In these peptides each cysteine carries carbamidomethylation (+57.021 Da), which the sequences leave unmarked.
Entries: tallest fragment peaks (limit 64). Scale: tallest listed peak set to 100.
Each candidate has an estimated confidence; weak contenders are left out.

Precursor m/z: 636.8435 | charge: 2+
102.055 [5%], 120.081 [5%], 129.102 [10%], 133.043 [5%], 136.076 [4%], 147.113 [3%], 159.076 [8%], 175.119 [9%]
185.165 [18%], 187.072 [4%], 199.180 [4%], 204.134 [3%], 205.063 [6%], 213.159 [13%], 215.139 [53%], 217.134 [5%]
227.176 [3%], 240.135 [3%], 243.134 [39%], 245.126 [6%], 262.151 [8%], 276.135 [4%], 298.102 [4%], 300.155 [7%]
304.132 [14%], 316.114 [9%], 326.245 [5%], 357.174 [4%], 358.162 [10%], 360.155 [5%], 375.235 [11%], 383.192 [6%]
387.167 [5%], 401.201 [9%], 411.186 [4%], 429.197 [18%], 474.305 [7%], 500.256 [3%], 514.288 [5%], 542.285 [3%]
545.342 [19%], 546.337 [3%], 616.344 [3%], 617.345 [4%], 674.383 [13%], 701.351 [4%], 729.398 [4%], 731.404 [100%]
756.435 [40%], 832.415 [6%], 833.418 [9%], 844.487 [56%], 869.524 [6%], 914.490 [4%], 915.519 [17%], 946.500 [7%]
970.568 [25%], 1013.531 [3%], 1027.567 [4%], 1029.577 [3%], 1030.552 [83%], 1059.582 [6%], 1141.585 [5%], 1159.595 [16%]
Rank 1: LADEIEQVISR
Conf.: secure, 99%
Runners-up: -
Mods: none | Molecular formula: C54H93N15O20 | Precursor error: +0.2 ppm | Share of listed intensity explained: 38% | Bonds covered: 8 of 10 | From protein: tRNA modification GTPase MnmE (mnmE, Q89Z26) | Residues: 196-206 | Organism: Bacteroides thetaiotaomicron
Assigned peaks:
102.055 [5%] immonium E, 120.081 [5%] ?, 129.102 [10%] ?, 133.043 [5%] ?, 136.076 [4%] ?, 147.113 [3%] ?, 159.076 [8%] ?, 175.119 [9%] y1
185.165 [18%] ?, 187.072 [4%] ?, 199.180 [4%] ?, 204.134 [3%] ?, 205.063 [6%] ?, 213.159 [13%] ?, 215.139 [53%] ?, 217.134 [5%] ?
227.176 [3%] ?, 240.135 [3%] ?, 243.134 [39%] ?, 245.126 [6%] y2-NH3, 262.151 [8%] y2, 276.135 [4%] ?, 298.102 [4%] internal ADE-H2O, 300.155 [7%] b3
304.132 [14%] ?, 316.114 [9%] internal ADE, 326.245 [5%] ?, 357.174 [4%] internal EQV, 358.162 [10%] internal DEI, 360.155 [5%] ?, 375.235 [11%] y3, 383.192 [6%] ?
387.167 [5%] ?, 401.201 [9%] a4, 411.186 [4%] b4-H2O, 429.197 [18%] b4, 474.305 [7%] y4, 500.256 [3%] ?, 514.288 [5%] a5, 542.285 [3%] b5
545.342 [19%] ?, 546.337 [3%] ?, 616.344 [3%] ?, 617.345 [4%] ?, 674.383 [13%] ?, 701.351 [4%] ?, 729.398 [4%] ?, 731.404 [100%] y6
756.435 [40%] ?, 832.415 [6%] ?, 833.418 [9%] ?, 844.487 [56%] y7, 869.524 [6%] ?, 914.490 [4%] ?, 915.519 [17%] ?, 946.500 [7%] ?
970.568 [25%] ?, 1013.531 [3%] ?, 1027.567 [4%] ?, 1029.577 [3%] ?, 1030.552 [83%] ?, 1059.582 [6%] ?, 1141.585 [5%] y10-H2O, 1159.595 [16%] y10

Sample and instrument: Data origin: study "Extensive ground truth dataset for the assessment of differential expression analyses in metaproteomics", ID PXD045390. Digestion: trypsin. Acquisition details: instrument Orbitrap Exploris 480, fragmentation HCD.